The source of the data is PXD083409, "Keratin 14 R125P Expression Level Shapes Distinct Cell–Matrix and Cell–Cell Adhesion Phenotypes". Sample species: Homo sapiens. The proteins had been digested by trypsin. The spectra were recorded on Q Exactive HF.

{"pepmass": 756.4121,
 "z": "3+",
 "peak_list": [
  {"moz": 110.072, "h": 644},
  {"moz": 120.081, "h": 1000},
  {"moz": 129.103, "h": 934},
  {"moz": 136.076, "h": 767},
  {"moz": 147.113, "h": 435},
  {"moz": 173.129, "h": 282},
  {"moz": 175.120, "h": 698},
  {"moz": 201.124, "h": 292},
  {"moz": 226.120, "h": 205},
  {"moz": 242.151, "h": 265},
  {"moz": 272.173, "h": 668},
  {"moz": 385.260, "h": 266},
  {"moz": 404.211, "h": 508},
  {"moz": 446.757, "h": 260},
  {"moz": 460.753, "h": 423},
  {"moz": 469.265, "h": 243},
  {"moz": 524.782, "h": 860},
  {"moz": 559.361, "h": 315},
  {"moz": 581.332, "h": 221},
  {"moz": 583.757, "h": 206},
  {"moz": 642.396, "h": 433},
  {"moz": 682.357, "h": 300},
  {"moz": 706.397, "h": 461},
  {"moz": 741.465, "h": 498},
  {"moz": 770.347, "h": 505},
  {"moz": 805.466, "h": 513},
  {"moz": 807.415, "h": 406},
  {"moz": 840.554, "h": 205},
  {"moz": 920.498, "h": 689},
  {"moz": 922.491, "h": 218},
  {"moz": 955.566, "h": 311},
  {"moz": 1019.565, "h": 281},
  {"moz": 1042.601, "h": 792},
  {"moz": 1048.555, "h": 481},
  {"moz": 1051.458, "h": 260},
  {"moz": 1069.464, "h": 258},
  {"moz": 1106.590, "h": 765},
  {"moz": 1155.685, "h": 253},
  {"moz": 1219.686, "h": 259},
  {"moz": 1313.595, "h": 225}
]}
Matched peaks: y1 +R at 175.120, y5 at 559.361, y6 +M[+15.9949] at 706.397, y7 +V at 805.466, y9 +DV at 1019.565, y10 +S at 1106.590, y11 +I at 1219.686, b7 at 807.415, b7^2 at 404.211, b8 +L at 920.498, b8^2 at 460.753, b9 +Q at 1048.555, b9^2 at 524.782, b10^2 +I at 581.332, b12^2 +SD at 682.357, y6-64 at 642.396, y7-64 at 741.465, y9-64 at 955.566, y10-64 at 1042.601, y11-64 at 1155.685, internal-IS-28 at 173.129, internal-IS at 201.124, internal-LQ at 242.151, imm(H) at 110.072
Proposed peptide: KVQHQDALQISDVVM[+15.9949]ASLLR (prob. 0.99)
Mods: oxidation on M15 | Calculated monoisotopic mass: 2266.2104 Da | Error: +1.8 ppm | Backbone bonds with an ion: 10 of 19 | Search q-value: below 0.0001 | Stretches of unproven order: K1-A7, A16-L19